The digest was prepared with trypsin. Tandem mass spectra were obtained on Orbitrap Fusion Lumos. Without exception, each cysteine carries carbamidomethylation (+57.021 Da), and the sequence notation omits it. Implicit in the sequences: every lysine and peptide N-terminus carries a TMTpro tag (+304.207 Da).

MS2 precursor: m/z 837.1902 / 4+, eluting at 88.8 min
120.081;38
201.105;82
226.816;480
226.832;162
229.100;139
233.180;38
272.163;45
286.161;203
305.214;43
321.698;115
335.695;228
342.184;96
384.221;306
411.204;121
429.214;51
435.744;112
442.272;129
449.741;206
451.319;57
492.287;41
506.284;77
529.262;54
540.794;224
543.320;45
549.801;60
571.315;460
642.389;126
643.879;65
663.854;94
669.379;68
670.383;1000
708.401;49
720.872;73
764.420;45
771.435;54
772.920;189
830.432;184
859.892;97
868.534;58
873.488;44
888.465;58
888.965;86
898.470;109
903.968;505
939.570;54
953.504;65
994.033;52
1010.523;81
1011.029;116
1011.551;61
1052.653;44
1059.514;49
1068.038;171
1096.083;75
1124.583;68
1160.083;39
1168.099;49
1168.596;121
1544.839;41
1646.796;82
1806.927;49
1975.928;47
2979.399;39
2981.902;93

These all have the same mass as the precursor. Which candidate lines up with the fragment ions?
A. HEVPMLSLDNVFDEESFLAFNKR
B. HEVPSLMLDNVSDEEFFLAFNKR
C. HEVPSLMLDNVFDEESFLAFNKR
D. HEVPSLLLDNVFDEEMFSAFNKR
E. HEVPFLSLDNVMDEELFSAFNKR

A, i.e. HEVPMLSLDNVFDEESFLAFNKR. Compare the matched b and y ions: 28 for A, 18 for B, 23 for C, 8 for D and 14 for E.

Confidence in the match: very high, 99%
Annotated peaks: imm. F at 120.081, internal PM-CO at 201.105, internal PM at 229.100, b2++ at 286.161, whole tag at 305.214, b3++ at 335.695, internal PML at 342.184, b4++ at 384.221, internal PMLS at 429.214, b1 at 442.272, b5++ at 449.741, b6++ at 506.284, b7-H2O++ at 540.794, a2 at 543.320, b7++ at 549.801, b2 at 571.315, a3 at 642.389, y8++ at 643.879, b9++ at 663.854, b3 at 670.383, y9++ at 708.401, b10++ at 720.872, y10++ at 772.920, y11++ at 830.432, y4 at 868.534, b5 at 898.470, y12++ at 903.968, y5 at 939.570, y13++ at 953.504, y14++ at 1010.523, y14++ 13C at 1011.029, b6 at 1011.551, y6 at 1052.653, y15++ at 1068.038, y16++ at 1124.583, y17++ at 1168.099, y17++ 13C at 1168.596, y10 at 1544.839, y12 at 1806.927